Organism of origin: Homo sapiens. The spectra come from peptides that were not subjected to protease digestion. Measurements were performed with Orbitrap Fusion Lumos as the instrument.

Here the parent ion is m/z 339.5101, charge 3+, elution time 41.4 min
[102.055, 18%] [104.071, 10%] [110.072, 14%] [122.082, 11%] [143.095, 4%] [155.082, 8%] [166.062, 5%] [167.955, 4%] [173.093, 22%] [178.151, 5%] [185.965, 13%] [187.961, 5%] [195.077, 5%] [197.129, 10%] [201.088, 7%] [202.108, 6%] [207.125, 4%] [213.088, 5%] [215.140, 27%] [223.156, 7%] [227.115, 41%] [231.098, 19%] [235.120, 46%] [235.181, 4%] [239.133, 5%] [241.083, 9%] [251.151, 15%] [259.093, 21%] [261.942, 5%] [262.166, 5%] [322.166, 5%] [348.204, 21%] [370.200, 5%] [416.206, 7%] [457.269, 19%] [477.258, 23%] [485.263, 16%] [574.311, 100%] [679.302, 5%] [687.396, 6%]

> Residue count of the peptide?
Number of residues: 9.

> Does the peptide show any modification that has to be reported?
No.

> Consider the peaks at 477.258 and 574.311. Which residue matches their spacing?
Observed difference: 97.053. Matching residue: proline (P). Residue mass: 97.053.

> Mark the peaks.
* 227.12 = y(2) +HA
* 477.26 = y(4) +HI
* 239.13 = y(4)^2
* 574.31 = y(5) +P
* 687.40 = y(6) +L
* 201.09 = b(2) +AE
* 173.09 = a(2)
* 348.20 = LPH internal
* 485.26 = PHIH internal
* 102.06 = imm. E
* 110.07 = imm. H

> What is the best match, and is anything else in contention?
AEELPHIHA
Confidence in the match: near certain
Lower-ranked matches: nothing close

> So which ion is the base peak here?
m/z 574.311 = y(5); the last 5 residues (PHIHA), charge 1+.

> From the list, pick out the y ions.
y2, y4, y5 and y6.

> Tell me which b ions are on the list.
b2.

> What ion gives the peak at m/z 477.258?
The signal at m/z 477.258 is annotated y(4): the last 4 residues (HIHA), charge 1+.